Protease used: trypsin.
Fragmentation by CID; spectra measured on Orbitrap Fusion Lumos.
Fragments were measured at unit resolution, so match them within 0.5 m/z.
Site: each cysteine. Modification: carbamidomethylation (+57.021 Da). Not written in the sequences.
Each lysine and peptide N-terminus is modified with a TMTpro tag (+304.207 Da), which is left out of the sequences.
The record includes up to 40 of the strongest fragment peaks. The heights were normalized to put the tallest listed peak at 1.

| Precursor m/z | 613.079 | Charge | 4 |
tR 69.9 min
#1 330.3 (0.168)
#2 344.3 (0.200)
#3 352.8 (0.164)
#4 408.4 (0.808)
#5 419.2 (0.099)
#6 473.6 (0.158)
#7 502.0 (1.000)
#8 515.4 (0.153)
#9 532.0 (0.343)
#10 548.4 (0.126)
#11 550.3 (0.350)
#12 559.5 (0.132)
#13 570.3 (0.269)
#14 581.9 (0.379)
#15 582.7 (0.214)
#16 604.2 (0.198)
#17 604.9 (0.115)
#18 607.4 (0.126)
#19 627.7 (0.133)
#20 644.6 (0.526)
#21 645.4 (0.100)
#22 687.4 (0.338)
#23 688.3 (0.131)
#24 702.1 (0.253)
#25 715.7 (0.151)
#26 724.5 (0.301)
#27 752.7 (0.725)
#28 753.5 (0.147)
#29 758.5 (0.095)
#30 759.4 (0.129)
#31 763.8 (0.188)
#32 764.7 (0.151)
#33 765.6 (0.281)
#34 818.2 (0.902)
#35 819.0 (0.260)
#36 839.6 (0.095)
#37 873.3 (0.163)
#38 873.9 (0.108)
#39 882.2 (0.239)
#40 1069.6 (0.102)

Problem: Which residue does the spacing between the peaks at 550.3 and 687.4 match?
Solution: The gap equals 137.1 and corresponds to histidine (H), which has a residue mass of 137.1.

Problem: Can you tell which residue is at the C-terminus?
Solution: R = arginine.

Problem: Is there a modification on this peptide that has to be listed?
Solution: The answer is no.

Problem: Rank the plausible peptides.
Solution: NMHQMTDGLDKPGQIR - very high, 99%

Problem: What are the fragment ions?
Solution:
ion	m/z
b(3)^2	344.3
b(4)^2	408.4
b(1)	419.2
y(6)^2 or y(11)^3	502.0
b(2)	550.3
y(7)^2	559.5
y(5)	570.3
b(7)^2	581.9
b(11)^3	627.7
y(9)^2	644.6
b(3)	687.4
b(3)+i	688.3
y(10)^2	702.1
b(10)^2	724.5
y(11)^2	752.7
b(15)^3	759.4
y(12)^2	818.2
y(13)^2	882.2

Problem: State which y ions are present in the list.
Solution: y5, y7, y9, y10, y11, y12 and y13.

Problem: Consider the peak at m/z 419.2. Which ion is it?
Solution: Peak m/z 419.2 -> b(1): the first residue (N), charge 1+.